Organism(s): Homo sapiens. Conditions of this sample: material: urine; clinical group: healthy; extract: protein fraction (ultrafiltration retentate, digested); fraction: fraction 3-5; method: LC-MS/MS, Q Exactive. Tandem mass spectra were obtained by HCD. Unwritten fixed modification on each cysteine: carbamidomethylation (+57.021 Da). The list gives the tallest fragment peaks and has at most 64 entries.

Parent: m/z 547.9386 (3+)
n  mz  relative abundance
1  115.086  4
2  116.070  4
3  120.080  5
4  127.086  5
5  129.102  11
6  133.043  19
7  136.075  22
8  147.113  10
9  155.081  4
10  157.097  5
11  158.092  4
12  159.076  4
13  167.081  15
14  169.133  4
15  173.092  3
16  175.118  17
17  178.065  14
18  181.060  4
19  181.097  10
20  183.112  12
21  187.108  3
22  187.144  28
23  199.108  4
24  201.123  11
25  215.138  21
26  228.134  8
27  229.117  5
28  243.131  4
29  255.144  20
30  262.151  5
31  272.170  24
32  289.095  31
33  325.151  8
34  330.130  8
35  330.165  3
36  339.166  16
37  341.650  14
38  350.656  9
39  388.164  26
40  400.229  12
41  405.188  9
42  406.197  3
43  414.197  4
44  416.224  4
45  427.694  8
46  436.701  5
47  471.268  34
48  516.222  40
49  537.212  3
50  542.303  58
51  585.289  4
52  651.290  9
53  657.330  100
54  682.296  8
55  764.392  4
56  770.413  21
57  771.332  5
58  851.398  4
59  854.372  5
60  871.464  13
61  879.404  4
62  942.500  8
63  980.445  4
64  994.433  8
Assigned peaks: a1 (133.043), internal AT-18 (155.081), y1-17 (158.092), internal SA (159.076), internal AT (173.092), y1 (175.118), internal TL-28 (187.144), internal LD-28 (201.123), internal TL (215.138), internal QV (228.134), internal LD (229.117), y2-17 (255.144), y2 (272.170), b2 (289.095), internal TLD (330.165), b3 (388.164), y3 (400.229), y4 (471.268), b4 (516.222), y5 (542.303), internal PSATLD (585.289), y6 (657.330), b6-18 (682.296), y7 (770.413), b8-18 (854.372), y8 (871.464), y9 (942.500)
Sequence: CQVQPSATLDAAQPR
How sure: 99%
Also possible: nothing close
Modified residues: only the fixed ones
Precursor error: -0.1 ppm
Cleavages seen: 12 of 14
Measured neutral mass: 1640.794 Da
Stretches of unproven order: C1-Q2, P5-S6